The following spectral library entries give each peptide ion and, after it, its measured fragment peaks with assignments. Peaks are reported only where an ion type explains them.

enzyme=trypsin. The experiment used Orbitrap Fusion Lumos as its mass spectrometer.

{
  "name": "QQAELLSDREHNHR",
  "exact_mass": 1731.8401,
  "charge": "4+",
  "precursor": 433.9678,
  "peak_mz": [148.079,173.093,175.119,201.087,239.114,240.098,257.125,282.144,310.152,311.135,312.179,314.172,350.833,388.528,424.717,426.222,429.466,429.717,439.195,440.180,457.205,482.230,516.741,517.233,525.746,552.279,563.283,573.283,573.777,582.288,582.790,629.824,638.831,694.346,703.352,703.853,738.869],
  "intensity": [5,9,17,9,7,17,4,5,8,6,6,3,7,8,13,12,5,10,27,4,4,10,11,20,100,19,3,5,11,51,56,4,37,9,5,6,3],
  "label": ["y_2-NH3^2+","internal AE-CO","y_1","internal AE","b_2-H2O","b_2-NH3","b_2","y_4^2+","b_3-H2O","b_3-NH3","y_2","internal AEL","y_8^3+","y_9^3+","y_6^2+","y_3","parent-H2O^4+","parent-NH3^4+","b_4-H2O","b_4-NH3","b_4","y_7^2+","y_8-H2O^2+","y_8-NH3^2+","y_8^2+","b_5-H2O","y_4","y_9-H2O^2+","y_9-NH3^2+","y_9^2+","y_9^2+ M+1","y_10-H2O^2+","y_10^2+","y_11-H2O^2+","y_11^2+","y_11^2+ M+1","y_12^2+"]
}
Conf.: 99%

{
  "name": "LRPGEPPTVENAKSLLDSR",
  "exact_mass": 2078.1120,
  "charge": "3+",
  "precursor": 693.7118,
  "peak_mz": [175.120,200.140,253.167,262.152,270.193,325.686,374.212,409.741,415.731,424.736,465.266,490.264,502.282,524.273,538.793,553.311,558.293,566.804,595.814,603.348,603.984,631.333,650.363,686.866,687.710,688.044,690.380,738.897,739.398,763.915,786.433,795.438,818.476,830.454,848.465,889.513,900.987,905.473,909.495,909.996,919.538,947.534,986.527,1003.556,1048.583,1076.577,1115.575,1132.598,1190.621,1231.664,1233.667,1261.657],
  "intensity": [6,6,18,100,14,4,6,6,4,7,4,8,8,4,10,31,3,6,6,13,4,7,4,4,11,19,59,9,10,22,4,5,20,9,15,12,6,18,46,62,4,17,4,13,3,15,4,15,8,4,5,15],
  "label": ["y_1","internal AK","b_2-NH3","y_2","b_2","b_6^2+","b_7^2+","y_7^2+","b_8-H2O^2+","b_8^2+","b_9-H2O^2+","y_4","y_9^2+","internal PPTVE","b_10^2+","b_5","y_10-NH3^2+","y_10^2+","b_11^2+","y_5","y_17^3+","b_12^2+","b_6","b_13-NH3^2+","parent-H2O^3+","parent-NH3^3+","y_6","b_14^2+","b_14^2+ M+1","y_14^2+","b_15-H2O^2+","b_15^2+","y_7","b_8-H2O","b_8","y_8","b_17-NH3^2+","y_17^2+","b_17^2+","b_17^2+ M+1","a_9","b_9","y_9-NH3","y_9","a_10","b_10","y_10-NH3","y_10","b_11","y_11","a_12","b_12"]
}
Conf.: 99%

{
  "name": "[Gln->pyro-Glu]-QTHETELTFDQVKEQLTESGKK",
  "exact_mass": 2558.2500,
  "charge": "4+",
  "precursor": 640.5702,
  "peak_mz": [186.124,187.145,215.139,221.129,244.093,249.124,263.103,273.156,325.180,332.230,350.147,364.151,391.162,419.262,453.205,462.210,479.190,530.295,546.291,546.626,548.305,562.227,574.321,579.974,580.238,623.856,636.069,636.320,649.353,678.879,679.374,687.885,691.270,709.280,736.393,736.891,745.398,762.437,809.928,810.425,818.933,819.434,822.365,835.391,860.452,869.456,899.421,905.402,923.412,925.998,1001.528,1019.539,1147.634,1185.508,1412.639],
  "intensity": [5,5,4,10,7,4,10,4,4,4,7,7,6,19,16,25,19,4,11,13,23,6,17,7,17,23,21,24,45,15,21,24,21,95,11,11,100,11,8,12,72,80,60,11,11,40,14,56,26,9,4,14,11,5,4],
  "label": ["internal GK","internal LT-CO","internal LT","internal TF-CO","internal DQ","internal TF","internal FD","internal SGK","y_6^2+","y_3","b_3","internal TFD","internal FDQ","y_4","b_8-H2O^2+","b_8^2+","b_4","y_5-H2O","y_14^3+","y_14^3+ M+1","y_5","b_5-H2O","y_10^2+","y_15^3+","b_5","y_11^2+","parent-H2O^4+","parent-NH3^4+","y_6","y_12-H2O^2+","y_12-NH3^2+","y_12^2+","b_6-H2O","b_6","y_13-H2O^2+","y_13-NH3^2+","y_13^2+","y_7","y_14-H2O^2+","y_14-NH3^2+","y_14^2+","y_14^2+ M+1","b_7","b_14^2+","y_15-H2O^2+","y_15^2+","b_15^2+","b_8-H2O","b_8","y_16^2+","y_9-H2O","y_9","y_10","b_10","b_12"]
}
Conf.: 99%

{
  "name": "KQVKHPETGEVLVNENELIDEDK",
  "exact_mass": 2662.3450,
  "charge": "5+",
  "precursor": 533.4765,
  "peak_mz": [185.165,213.161,214.119,216.098,226.083,229.119,244.093,245.077,262.140,310.151,343.162,356.230,358.136,373.173,378.869,391.183,457.205,487.180,489.184,506.210,563.638,567.800,608.329,617.334,619.294,644.667,673.876,714.407,723.410,732.379,780.432,836.446,844.953,861.420,901.973,966.497,975.464,1104.507,1218.548],
  "intensity": [6,3,5,5,11,2,20,2,14,5,2,2,5,6,2,7,3,6,3,53,4,48,6,100,73,19,69,2,25,20,12,2,15,6,3,6,11,6,5],
  "label": ["internal VL-CO","internal VL","internal VN","internal NE-CO","internal NE-H2O","internal EV","internal NE","internal DE","y_2","y_5^2+","internal VNE","b_3","internal NEN","y_3-H2O","b_10^3+","y_3","internal VNEN","internal NENE","y_4-NH3","y_4","b_15^3+","b_10^2+","b_11-H2O^2+","b_11^2+","y_5","b_17^3+","b_12^2+","b_13-H2O^2+","b_13^2+","y_6","b_14^2+","b_15-NH3^2+","b_15^2+","y_7","b_16^2+","b_17^2+","y_8","y_9","y_10"]
}
Conf.: 99%